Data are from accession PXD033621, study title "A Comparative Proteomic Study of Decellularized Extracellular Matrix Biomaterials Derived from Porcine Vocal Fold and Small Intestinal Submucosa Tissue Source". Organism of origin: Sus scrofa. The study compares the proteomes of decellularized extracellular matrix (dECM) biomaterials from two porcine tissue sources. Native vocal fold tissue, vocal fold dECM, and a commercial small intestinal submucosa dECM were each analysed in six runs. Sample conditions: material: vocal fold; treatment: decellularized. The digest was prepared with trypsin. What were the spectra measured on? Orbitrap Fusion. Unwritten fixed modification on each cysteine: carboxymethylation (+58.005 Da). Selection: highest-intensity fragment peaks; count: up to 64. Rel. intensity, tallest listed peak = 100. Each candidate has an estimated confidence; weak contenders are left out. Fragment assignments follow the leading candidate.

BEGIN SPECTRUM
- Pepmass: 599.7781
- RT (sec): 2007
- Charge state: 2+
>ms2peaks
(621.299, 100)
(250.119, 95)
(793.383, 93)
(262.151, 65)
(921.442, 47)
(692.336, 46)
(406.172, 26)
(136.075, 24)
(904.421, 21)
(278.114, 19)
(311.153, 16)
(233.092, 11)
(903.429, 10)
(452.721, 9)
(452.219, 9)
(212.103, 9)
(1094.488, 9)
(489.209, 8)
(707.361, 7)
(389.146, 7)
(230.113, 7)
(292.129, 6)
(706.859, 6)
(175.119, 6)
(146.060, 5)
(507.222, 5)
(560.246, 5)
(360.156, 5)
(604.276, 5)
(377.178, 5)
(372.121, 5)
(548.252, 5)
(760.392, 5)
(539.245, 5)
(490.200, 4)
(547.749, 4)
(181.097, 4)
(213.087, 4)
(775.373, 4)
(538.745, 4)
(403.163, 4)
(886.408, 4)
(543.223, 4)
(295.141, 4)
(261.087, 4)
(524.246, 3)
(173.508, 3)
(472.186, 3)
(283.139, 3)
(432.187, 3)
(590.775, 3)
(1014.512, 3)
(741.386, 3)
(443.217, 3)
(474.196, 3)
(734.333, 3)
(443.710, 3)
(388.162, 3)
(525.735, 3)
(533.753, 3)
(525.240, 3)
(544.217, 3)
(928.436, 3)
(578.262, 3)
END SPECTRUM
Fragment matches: y1 175.119 | y2 262.151 | y3 377.178 | y4 524.246 | y5 621.299 | y5++ 311.153 | y6 692.336 | y7 793.383 | y8 921.442 | b2 278.114 | b3 406.172 | b4 507.222 | b5 578.262 | y5-NH3 604.276 | y7-H2O 775.373 | y8-H2O 903.429 | y8-NH3 904.421 | y8-H2O++ 452.219 | y9-H2O++ 533.753 | b2-NH3 261.087 | b3-H2O 388.162 | b3-NH3 389.146 | b4-H2O 489.209 | b5-H2O 560.246 | a2 250.119 | parent-H2O++ 590.775 | internal QT-H2O 212.103 | internal QT 230.113 | internal YQ 292.129 | internal PFD 360.156 | immonium Y 136.075 | y8-H2O++ 13C 452.721
Top candidate: NYQTAPFDSR - confident, 99%
Elemental formula: C52H75N15O18
Monoisotopic mass: 1197.5415 Da
Error: +0.2 ppm
Backbone bonds with an ion: 8 of 9
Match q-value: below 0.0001
Source protein: Cytochrome c oxidase subunit 6B1 (COX6B, A0A8D2CDK2)
Taxon: Sus scrofa